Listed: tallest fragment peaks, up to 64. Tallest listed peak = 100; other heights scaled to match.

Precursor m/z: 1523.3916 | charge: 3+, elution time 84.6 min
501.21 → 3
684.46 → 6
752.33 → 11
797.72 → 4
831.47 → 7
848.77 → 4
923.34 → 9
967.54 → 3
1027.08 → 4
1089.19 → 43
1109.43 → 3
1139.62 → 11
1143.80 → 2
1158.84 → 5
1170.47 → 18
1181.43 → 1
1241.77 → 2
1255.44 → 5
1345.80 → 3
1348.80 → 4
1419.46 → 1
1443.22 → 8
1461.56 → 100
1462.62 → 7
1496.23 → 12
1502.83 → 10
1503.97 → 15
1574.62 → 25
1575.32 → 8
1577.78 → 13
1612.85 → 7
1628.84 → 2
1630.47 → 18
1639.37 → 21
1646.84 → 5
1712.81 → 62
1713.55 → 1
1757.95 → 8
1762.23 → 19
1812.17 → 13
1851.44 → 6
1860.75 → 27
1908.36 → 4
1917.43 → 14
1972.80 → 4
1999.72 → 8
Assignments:
  923.34 y8
  1139.62 y10
  1502.83 y13
  752.33 y13(2+)
  967.54 y16(2+)
  1089.19 y19(2+)
  1170.47 y20(2+)
  1241.77 y22(2+)
  1461.56 y26(2+)
  1574.62 y28(2+)
  1639.37 y29(2+)
  1712.81 y30(2+)
  1762.23 y31(2+)
  1812.17 y32(2+)
  1860.75 y33(2+)
  1917.43 y34(2+)
  1143.80 b10
  1646.84 b14
  1630.47 y29-H2O(2+)
  1851.44 y33-H2O(2+)
  1908.36 y34-H2O(2+)
  831.47 b7-NH3
  1628.84 b14-H2O
Assignment: TNNLQYNPVVFENLPEVNAAYDAGRC[+57.0215]DVYTTDQSGLYSLR isolated at M+1, very likely, 85%
PTMs: carbamidomethylation on C26
Bonds covered: 15 of 39
Neutral mass: 4567.153 Da (M+1 peak)
Residues whose order the peaks leave open: T1-Y6, N13-L14, P15-N18, D22-G24, R25-D27, V28-T30, T31-D32, Q33-R40

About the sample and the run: Protease for the digest: trypsin. Fragmentation was carried out by CID, with LTQ Orbitrap as the instrument. Expect fragment mass errors of up to 0.5 m/z.